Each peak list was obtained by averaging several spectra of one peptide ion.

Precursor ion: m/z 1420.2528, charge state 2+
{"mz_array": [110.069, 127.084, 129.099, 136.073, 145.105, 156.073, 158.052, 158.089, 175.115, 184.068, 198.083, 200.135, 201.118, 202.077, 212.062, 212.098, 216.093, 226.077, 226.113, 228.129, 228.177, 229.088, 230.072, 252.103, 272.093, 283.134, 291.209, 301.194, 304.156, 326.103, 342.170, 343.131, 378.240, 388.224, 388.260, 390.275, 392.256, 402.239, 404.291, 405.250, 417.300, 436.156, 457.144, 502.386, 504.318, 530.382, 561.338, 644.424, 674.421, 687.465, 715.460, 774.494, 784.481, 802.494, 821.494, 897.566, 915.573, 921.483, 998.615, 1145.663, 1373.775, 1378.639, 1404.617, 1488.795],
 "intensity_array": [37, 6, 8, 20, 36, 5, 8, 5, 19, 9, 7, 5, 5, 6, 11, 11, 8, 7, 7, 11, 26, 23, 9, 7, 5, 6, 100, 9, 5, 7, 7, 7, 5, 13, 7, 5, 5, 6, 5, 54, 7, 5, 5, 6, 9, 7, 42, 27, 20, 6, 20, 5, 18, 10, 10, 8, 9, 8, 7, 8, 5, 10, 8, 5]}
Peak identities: y1 291.209, y2 405.250, y3 504.318, y4 561.338, y5 674.421, y6 821.494, b1 417.300, b2 530.382, b3 644.424, b4 715.460, b5 802.494, b6 915.573, b8 1145.663, b10 1373.775, b11 1488.795, y2-17 388.224, b5-18 784.481, b6-18 897.566, b7-18 998.615, a2 502.386, a4 687.465, a5 774.494, int(LN-28) 200.135, int(SL) 201.118, int(DN-28) 202.077, int(LN) 228.129, int(DN) 230.072, int(C(+57.02)QF) 436.156, whole tag 145.105
Candidate peptides:
1. (+144.10)-K(+144.10)LNASLTELDDNQC(+57.02)QFLGVNK(+144.10) [secure]
Molecular formula: C114[13C]9H203N32[15N]3O39S
Theoretical neutral mass: 2838.4911 Da

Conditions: Organism of origin: Plasmodium falciparum. For these spectra the fragmentation method was HCD.